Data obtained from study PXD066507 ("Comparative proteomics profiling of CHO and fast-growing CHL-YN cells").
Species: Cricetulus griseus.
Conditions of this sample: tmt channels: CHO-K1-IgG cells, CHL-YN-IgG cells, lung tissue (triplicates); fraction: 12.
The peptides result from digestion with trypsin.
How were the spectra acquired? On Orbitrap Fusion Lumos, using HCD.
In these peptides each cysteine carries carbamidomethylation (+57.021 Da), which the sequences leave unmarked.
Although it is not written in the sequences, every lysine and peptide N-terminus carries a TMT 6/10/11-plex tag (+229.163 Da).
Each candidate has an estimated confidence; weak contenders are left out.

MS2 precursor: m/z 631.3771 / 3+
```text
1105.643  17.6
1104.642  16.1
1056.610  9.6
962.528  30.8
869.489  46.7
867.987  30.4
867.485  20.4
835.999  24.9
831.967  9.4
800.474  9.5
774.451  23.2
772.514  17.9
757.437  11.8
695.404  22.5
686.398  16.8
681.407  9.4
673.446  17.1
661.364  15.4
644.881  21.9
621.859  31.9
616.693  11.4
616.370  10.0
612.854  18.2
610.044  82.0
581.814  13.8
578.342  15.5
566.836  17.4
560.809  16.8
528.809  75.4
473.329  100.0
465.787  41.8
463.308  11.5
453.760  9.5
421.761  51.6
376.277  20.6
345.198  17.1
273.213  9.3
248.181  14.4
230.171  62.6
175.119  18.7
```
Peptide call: M(+15.99)KGDVDVSLPK
ID confidence: 99%
Theoretical neutral mass: 1891.1057 Da; Precursor error: +2.0 ppm; Matched intensity: 33%; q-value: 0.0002; Precursor neutral mass: 1891.109 Da; Stretches of unproven order: M1-D4, V5-D6, S8-L9
Labelled peaks: 473.329 [y2]; 610.044 [precursor-CH4SO+++]; 230.171 [cleaved tag]; 376.277 [y1]; 772.514 [y5]; 673.446 [y4]; 560.809 [b6++]; 1056.610 [b6-CH4SO]; 453.760 [b4++]